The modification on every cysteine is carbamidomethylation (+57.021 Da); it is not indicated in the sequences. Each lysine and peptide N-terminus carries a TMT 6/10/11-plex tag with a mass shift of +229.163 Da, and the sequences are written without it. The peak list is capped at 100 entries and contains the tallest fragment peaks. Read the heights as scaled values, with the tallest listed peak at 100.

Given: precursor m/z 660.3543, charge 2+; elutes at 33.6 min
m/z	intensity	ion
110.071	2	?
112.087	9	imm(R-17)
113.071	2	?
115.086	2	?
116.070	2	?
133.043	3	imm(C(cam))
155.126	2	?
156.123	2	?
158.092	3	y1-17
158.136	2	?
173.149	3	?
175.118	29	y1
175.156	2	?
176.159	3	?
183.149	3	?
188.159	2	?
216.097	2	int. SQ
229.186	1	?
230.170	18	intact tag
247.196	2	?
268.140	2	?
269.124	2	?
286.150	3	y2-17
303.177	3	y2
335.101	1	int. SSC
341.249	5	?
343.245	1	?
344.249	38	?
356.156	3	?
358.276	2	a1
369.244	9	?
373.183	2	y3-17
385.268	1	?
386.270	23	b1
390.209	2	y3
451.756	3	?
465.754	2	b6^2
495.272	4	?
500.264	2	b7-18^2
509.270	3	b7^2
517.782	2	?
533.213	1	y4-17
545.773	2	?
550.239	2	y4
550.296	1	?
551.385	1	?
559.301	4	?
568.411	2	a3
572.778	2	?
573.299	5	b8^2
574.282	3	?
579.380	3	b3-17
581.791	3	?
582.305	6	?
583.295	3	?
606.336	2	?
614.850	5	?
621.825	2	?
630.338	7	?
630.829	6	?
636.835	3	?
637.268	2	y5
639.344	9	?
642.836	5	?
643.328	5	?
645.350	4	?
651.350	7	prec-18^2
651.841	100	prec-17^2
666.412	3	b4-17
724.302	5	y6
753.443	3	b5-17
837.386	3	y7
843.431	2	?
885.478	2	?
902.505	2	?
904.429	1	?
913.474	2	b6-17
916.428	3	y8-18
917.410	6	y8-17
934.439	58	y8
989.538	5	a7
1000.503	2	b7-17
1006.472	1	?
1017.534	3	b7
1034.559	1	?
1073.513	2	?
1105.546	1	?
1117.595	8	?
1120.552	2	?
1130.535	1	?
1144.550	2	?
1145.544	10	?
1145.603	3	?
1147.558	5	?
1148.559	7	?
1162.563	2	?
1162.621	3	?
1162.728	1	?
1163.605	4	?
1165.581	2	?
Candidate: RPISSCSQR
Est. probability: 99%
Modified residues: only the fixed ones | Elemental formula: C50[13C]4H95N18[15N]O17S | Calculated monoisotopic mass: 1318.6979 Da | Error: -2.9 ppm | Explained intensity: 57% | Bonds covered: 8 of 8 | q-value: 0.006 | Neutral mass: 1318.694 Da

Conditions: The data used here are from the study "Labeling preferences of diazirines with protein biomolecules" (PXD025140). Source species: Homo sapiens. The sample: strain: SK-N-SH; material: cells; extract: streptavidin enrichment of probe-labelled proteins, tryptic peptides; fraction: fraction 3. For digestion, trypsin was used. Fragmentation was carried out by HCD, with Orbitrap Fusion as the instrument.